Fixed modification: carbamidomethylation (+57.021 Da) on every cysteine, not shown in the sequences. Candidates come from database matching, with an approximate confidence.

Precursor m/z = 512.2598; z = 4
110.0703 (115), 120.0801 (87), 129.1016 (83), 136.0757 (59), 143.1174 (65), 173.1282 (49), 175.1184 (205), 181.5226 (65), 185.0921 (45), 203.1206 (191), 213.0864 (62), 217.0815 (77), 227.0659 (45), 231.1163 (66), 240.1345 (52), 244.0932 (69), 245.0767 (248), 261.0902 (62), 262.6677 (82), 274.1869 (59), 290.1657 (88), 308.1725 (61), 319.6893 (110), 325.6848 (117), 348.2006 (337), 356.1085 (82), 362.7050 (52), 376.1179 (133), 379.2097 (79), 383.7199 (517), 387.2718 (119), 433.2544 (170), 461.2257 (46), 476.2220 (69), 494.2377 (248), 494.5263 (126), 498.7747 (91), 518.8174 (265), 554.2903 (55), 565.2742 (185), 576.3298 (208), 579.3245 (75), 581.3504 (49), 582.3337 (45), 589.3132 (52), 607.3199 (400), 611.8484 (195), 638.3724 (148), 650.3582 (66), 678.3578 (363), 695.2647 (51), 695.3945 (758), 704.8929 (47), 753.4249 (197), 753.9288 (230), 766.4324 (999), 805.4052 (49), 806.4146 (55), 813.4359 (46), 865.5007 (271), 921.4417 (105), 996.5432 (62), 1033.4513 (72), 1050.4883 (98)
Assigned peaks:
ion	m/z
imm(H)	110.0703
a2	143.1174
y1	175.1184
internal-MV-CO	203.1206
internal-DE-CO	217.0815
internal-DE-H2O	227.0659
internal-MV	231.1163
internal-QD	244.0932
internal-DE	245.0767
internal-EM	261.0902
y4^2	262.6677
y2	274.1869
b3-H2O	290.1657
b3	308.1725
y6^2	319.6893
y7^2	348.2006
internal-DEM	376.1179
b4	379.2097
y8^2	383.7199
y3	387.2718
y9^2	433.2544
b9^2	461.2257
b5-H2O	476.2220
b5	494.2377
y10^2	498.7747
y11-H2O^2	554.2903
a6	579.3245
y5	581.3504
b6-H2O	589.3132
b6	607.3199
y6	638.3724
a7	650.3582
b7	678.3578
y7	695.3945
y8	766.4324
b8	806.4146
y9	865.5007
b9	921.4417
y10	996.5432
b10-NH3	1033.4513
b10	1050.4883
Ranking:
1. LGHADLAQDEMVAGGGHIVR, firm
Modifications: none | Elemental formula: C86H140N28O28S | Mass error: -0.6 ppm | From protein: T-complex protein 1 subunit delta (TGME49_272910, A0A125YUI8) | Measured neutral mass: 2045.010 Da

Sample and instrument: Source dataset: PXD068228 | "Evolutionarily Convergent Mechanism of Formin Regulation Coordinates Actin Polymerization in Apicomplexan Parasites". In terms of species, the sample is from Toxoplasma gondii ME49. Experimental condition: strain: ME49; extract: in-gel tryptic digest. Cleaved with trypsin. Source instrument: Orbitrap Eclipse.